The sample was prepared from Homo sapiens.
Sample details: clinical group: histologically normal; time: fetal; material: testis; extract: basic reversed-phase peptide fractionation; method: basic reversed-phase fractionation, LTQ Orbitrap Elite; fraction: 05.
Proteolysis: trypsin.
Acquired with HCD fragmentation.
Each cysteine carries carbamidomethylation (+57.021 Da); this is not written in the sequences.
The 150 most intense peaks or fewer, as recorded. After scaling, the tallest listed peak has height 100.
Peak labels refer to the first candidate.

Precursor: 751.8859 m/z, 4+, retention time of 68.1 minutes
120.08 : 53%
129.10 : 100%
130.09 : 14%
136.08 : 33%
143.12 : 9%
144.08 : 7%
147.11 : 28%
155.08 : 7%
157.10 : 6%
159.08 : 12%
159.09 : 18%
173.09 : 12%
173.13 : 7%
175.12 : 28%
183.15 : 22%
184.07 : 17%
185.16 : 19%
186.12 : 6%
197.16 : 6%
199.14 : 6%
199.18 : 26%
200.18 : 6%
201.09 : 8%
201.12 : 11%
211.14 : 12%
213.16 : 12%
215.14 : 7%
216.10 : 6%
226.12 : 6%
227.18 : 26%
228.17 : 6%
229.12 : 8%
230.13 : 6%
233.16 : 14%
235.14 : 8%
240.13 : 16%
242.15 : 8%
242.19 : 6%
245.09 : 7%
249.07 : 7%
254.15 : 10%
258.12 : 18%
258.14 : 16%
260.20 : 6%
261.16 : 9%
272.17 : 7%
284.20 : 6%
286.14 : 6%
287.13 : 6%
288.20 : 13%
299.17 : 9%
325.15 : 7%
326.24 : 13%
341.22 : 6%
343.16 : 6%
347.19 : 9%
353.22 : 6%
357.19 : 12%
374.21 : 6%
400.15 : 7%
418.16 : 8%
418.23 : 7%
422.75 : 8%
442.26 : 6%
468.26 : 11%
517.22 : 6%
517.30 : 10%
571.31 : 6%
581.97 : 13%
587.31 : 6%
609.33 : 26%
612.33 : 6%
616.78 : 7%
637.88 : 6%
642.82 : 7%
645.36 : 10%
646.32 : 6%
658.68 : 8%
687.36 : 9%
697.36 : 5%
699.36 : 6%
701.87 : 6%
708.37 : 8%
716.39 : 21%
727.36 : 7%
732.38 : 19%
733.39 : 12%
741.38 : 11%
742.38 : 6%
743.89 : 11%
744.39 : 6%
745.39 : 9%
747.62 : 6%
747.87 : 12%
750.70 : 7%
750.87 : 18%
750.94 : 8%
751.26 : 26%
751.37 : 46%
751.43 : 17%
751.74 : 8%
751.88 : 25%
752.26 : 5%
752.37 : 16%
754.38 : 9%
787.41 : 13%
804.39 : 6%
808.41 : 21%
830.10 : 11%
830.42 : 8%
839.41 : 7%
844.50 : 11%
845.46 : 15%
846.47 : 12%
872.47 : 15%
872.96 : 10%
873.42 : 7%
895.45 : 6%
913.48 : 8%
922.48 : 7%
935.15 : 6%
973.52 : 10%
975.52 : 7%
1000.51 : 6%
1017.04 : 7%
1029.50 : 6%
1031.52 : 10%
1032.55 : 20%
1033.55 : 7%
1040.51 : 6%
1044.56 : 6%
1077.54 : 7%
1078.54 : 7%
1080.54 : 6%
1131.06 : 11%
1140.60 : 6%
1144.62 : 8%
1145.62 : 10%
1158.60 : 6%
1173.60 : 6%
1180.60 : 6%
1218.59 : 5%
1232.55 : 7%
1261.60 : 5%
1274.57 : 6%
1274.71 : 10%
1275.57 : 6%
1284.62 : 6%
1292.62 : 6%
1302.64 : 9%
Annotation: y1-H2O at 129.10 | y1-NH3 at 130.09 | y1 at 147.11 | b2-H2O at 184.07 | internal-VAA at 242.15 | y2-H2O at 258.14 | internal-AQV at 299.17 | y3 at 347.19 | b4-H2O at 400.15 | b4 at 418.16 | y4 at 418.23 | y8++ at 422.75 | internal-DVKV at 442.26 | b5 at 517.22 | y5 at 517.30 | y16+++ at 581.97 | y11++ at 587.31 | y12-H2O++ at 642.82 | y6 at 645.36 | y18+++ at 658.68 | y7-NH3 at 699.36 | y13++ at 708.37 | y7 at 716.39 | b7-NH3 at 727.36 | y14++ at 743.89 | y14++ isotope at 744.39 | parent-NH3++++ at 747.62 | parent-NH3++++ isotope at 747.87 | parent++++ at 751.88 | y21+++ at 754.38 | y15++ at 808.41 | y23+++ at 830.10 | y8 at 844.50 | y16++ at 872.47 | y17-NH3++ at 913.48 | y26+++ at 935.15 | y9 at 973.52 | y10 at 1044.56 | y20++ at 1080.54 | y21++ at 1131.06 | y11 at 1173.60 | b22++ at 1180.60 | b12 at 1261.60 | y12 at 1302.64
Candidate: [Carbamyl]-SATDVKVTADMVKEALEEAEKAQVAAEK
Match probability: 0.99
Lower-ranked matches: -
Molecular formula: C126H214N34O48S
Theoretical neutral mass: 3003.5070 Da
Precursor mass error: +2.5 ppm
Matched intensity: 32%
Bond coverage: 21 of 27
Taxon: Homo sapiens
Measured neutral mass: 3003.514 Da
Residues whose order the peaks leave open: S1-A2, T3-D4, K6-V7, A9-D10, M11-V12, A26-E27